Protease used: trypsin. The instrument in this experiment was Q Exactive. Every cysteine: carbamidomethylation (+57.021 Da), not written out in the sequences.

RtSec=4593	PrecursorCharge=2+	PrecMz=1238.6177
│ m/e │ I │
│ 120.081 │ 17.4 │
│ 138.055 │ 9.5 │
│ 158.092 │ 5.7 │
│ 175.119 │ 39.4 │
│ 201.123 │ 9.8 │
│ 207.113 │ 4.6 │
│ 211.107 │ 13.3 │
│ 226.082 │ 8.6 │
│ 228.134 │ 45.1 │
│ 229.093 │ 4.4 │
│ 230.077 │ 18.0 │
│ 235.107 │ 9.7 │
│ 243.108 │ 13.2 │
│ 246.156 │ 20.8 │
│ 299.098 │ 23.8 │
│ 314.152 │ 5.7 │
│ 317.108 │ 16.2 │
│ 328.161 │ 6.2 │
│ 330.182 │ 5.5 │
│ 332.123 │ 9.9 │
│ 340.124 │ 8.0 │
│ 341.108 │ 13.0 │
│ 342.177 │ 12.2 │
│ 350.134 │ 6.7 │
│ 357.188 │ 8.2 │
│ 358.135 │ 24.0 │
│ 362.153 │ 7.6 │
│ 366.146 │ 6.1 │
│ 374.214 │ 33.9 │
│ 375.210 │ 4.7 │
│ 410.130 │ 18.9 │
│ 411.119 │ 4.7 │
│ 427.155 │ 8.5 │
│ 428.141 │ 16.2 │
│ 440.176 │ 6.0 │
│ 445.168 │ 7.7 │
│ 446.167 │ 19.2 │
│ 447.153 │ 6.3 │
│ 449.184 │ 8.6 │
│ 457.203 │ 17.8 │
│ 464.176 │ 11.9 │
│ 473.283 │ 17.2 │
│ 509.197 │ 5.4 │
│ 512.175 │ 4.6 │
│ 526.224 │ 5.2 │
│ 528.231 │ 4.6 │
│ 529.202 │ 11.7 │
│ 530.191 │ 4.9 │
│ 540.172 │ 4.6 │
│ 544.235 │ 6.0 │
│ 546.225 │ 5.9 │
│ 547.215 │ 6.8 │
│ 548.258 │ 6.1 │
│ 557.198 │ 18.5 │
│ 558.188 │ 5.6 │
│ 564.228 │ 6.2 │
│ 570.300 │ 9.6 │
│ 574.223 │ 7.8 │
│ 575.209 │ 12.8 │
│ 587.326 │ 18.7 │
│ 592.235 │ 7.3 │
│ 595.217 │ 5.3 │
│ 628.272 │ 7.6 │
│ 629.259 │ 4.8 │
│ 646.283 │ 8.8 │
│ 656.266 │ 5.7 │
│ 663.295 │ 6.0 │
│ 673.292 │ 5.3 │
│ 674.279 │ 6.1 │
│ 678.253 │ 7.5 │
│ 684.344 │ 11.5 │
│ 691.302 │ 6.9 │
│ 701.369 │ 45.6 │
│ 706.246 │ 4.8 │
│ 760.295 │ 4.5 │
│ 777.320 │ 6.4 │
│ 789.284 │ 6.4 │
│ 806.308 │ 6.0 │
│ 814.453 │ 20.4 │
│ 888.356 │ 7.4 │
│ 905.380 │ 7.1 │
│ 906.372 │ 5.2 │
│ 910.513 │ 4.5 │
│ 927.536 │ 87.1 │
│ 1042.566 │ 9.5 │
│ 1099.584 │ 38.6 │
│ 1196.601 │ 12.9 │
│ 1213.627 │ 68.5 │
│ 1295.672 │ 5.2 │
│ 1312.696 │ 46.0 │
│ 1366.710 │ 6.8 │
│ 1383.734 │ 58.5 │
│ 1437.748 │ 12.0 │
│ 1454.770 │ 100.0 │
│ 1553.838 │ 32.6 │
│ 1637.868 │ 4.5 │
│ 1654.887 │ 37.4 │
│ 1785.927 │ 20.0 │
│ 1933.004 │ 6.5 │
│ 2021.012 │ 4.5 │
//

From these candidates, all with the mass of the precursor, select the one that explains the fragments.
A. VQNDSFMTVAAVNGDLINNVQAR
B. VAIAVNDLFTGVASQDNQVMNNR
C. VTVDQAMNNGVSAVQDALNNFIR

The answer is A, VQNDSFMTVAAVNGDLINNVQAR. b and y ions that find a matching peak: 23 for A, 1 for B and 2 for C.

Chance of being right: 99%
Ions assigned:
- y14, 1454.770
- y8, 927.536
- y11, 1213.627
- y13, 1383.734
- y12, 1312.696
- y6, 701.369
- b2, 228.134
- y1, 175.119
- y10, 1099.584
- y16, 1654.887
- y3, 374.214
- y15, 1553.838
- internal QND, 358.135
- internal NDS-H2O, 299.098
- y2, 246.156
- y7, 814.453
- y17, 1785.927
- y5, 587.326
- internal ND, 230.077
- b4, 457.203
- imm F, 120.081
- y4, 473.283
- internal NDS, 317.108
- b2-NH3, 211.107
- internal QN, 243.108
- y11-NH3, 1196.601
- b3, 342.177
- y14-NH3, 1437.748
- internal NDSF, 464.176
- y6-NH3, 684.344
- internal DSF-H2O, 332.123
- internal TV, 201.123
- internal SF, 235.107
- y5-NH3, 570.300
- y9, 1042.566
- y3-NH3, 357.188
- internal QNDS, 445.168
- b8-H2O, 905.380
- b6, 691.302
- y13-NH3, 1366.710
- internal DSF, 350.134
- y18, 1933.004
- internal NNV, 328.161
- internal SFM, 366.146
- b6-NH3, 674.279
- b4-NH3, 440.176
- b5, 544.235
- y1-NH3, 158.092
- b6-H2O, 673.292
- y12-NH3, 1295.672
- b8-NH3, 906.372
- b5-H2O, 526.224
- internal SF-CO, 207.113
- y16-NH3, 1637.868
- y8-NH3, 910.513
- internal NN, 229.093